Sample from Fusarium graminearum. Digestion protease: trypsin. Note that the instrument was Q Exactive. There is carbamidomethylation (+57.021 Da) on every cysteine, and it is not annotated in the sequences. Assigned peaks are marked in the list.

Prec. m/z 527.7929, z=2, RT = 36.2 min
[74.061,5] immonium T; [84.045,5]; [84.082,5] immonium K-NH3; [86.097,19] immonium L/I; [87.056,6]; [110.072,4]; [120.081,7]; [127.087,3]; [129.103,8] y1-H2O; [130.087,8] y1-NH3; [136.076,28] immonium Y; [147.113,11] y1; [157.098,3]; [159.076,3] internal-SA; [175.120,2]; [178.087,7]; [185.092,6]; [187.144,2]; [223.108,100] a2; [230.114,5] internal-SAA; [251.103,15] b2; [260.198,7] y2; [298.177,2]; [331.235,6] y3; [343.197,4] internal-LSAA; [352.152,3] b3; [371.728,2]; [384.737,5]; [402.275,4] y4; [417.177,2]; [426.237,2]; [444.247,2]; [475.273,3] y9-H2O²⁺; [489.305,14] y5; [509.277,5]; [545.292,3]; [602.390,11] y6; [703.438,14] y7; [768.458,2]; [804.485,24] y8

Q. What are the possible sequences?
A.
* SYTTLSAALK - 99%

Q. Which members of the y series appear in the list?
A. y1, y2, y3, y4, y5, y6, y7 and y8.

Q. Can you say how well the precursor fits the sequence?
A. The computed m/z is 527.7926; the error is therefore +0.6 ppm.

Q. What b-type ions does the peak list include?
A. b2 and b3.

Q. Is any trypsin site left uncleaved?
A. None were missed.